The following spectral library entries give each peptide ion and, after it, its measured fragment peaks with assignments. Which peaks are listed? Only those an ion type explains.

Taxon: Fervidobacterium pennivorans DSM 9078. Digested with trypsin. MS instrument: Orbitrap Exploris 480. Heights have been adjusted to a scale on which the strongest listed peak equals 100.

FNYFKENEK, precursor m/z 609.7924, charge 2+
120.081 = 100 (imm(F)),
129.102 = 22 (y1-H2O),
130.086 = 8 (y1-NH3),
136.076 = 19 (imm(Y)),
147.113 = 13 (y1),
216.098 = 2 (internal EN-CO),
234.124 = 6 (a2),
244.094 = 2 (internal EN),
245.092 = 11 (b2-NH3),
250.119 = 7 (internal NY-CO),
258.145 = 4 (y2-H2O),
262.119 = 37 (b2),
278.113 = 3 (internal NY),
390.198 = 8 (y3),
397.706 = 2 (y6^2),
408.155 = 2 (b3-NH3),
425.181 = 8 (b3),
479.238 = 6 (y7^2),
501.230 = 7 (y4-H2O),
519.241 = 14 (y4),
536.258 = 8 (y8^2),
568.277 = 2 (internal YFKE),
601.278 = 2 (precursor-NH3^2),
629.325 = 2 (y5-H2O),
630.310 = 3 (y5-NH3),
647.336 = 17 (y5),
776.392 = 2 (y6-H2O),
777.383 = 3 (y6-NH3),
794.404 = 25 (y6),
939.456 = 2 (y7-H2O),
940.448 = 3 (y7-NH3),
957.468 = 22 (y7),
1054.484 = 4 (y8-NH3),
1071.510 = 7 (y8)
Confidence in the match: very strong, 99%

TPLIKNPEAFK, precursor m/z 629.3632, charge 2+
120.081 = 40 (imm(F)),
129.102 = 100 (y1-H2O),
130.086 = 49 (y1-NH3),
147.113 = 91 (y1),
171.113 = 54 (a2),
183.149 = 27 (internal PL-CO),
199.108 = 51 (b2),
211.144 = 35 (internal PL),
242.186 = 9 (internal IK),
294.181 = 57 (y2),
298.140 = 9 (internal PEA),
312.192 = 76 (b3),
324.228 = 11 (internal PLI),
365.218 = 23 (y3),
397.280 = 13 (a4),
412.182 = 10 (internal NPEA),
417.229 = 9 (y7^2),
425.277 = 14 (b4),
473.771 = 8 (y8^2),
530.314 = 10 (y9^2),
578.839 = 58 (y10^2),
591.313 = 59 (y5),
667.416 = 10 (b6),
687.351 = 12 (y6-H2O),
688.333 = 9 (y6-NH3),
705.355 = 51 (y6),
833.451 = 98 (y7),
946.534 = 74 (y8),
964.548 = 12 (b9),
1059.619 = 43 (y9)
Confidence in the match: very strong, 99%